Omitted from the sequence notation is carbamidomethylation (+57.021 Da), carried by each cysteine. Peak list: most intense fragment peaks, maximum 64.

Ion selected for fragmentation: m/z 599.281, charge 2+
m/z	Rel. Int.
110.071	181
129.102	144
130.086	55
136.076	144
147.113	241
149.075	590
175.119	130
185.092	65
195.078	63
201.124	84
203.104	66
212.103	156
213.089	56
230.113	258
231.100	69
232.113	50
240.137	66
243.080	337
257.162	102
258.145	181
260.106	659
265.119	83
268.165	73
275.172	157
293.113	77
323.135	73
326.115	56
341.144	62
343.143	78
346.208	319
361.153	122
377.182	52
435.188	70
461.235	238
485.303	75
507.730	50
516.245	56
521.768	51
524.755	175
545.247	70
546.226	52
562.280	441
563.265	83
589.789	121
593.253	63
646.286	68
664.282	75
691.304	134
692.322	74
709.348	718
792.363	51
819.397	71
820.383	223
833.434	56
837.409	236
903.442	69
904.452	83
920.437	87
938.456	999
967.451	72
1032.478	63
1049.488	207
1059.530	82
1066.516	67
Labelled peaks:
129.10 → y1-18
130.09 → y1-17
147.11 → y1
212.10 → QT-18 internal
230.11 → QT internal
232.11 → a2
243.08 → b2-17
257.16 → y2-18
258.15 → y2-17
260.11 → b2
275.17 → y2
343.14 → b3-18
346.21 → y3
361.15 → b3
377.18 → TQF internal
435.19 → FTDA internal
461.24 → y4
524.76 → y9-18(2+)
562.28 → y5
692.32 → y6-17
709.35 → y6
819.40 → y7-18
820.38 → y7-17
837.41 → y7
920.44 → y8-18
938.46 → y8
1049.49 → y9-17
1066.52 → y9
First choice: MQTQFTDAQK
Confidence in the match: high
Modifications: none | Formula: C50H80N14O18S | Theoretical neutral mass: 1196.5496 Da | Intensity explained: 66% | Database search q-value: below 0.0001 | Protein: Desmoplakin (DSP, E1BKT9) | Protein's organism: Bos taurus | Observed mass: 1196.547 Da | Order taken from the database: none

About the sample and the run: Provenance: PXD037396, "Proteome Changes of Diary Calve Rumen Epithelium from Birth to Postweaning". The sample was prepared from Bos taurus. Recorded for this sample: strain: Holstein; material: rumen epithelium. Digestion of the proteins employed trypsin. The instrument was Q Exactive HF, and the fragmentation method was HCD.